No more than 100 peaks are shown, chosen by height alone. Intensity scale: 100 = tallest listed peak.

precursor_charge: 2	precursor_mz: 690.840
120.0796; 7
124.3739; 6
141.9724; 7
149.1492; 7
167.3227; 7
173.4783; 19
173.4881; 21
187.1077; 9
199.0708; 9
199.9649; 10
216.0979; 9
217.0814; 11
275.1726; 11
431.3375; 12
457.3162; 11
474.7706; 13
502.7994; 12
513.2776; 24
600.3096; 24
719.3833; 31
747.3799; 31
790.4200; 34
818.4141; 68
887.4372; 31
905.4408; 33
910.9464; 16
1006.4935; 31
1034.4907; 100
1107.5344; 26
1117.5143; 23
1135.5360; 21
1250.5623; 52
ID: RLQDSFASETNL, 0.99
Elemental formula: C58H93N17O22
Explained intensity: 64%
Protein: Nuclear pore complex protein Nup205 (NUP205, Q92621)
Organism: Homo sapiens
Precursor neutral mass: 1379.665 Da
What each peak is: b4 at 513.2776; b5 +S at 600.3096; b6 +F at 747.3799; b7 +A at 818.4141; b8 +S at 905.4408; b9 +E at 1034.4907; b10 +T at 1135.5360; b8-H2O at 887.4372; a6 at 719.3833; a7 at 790.4200; a9 at 1006.4935; int SE-H2O at 199.0708; int TN at 216.0979; int SE at 217.0814; imm F at 120.0796

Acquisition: Sample organism: Homo sapiens. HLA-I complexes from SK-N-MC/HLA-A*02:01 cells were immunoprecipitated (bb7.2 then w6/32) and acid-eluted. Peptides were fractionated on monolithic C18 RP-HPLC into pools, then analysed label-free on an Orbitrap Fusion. Peptides analyzed as is, no protease digest. Data acquired on Orbitrap Fusion.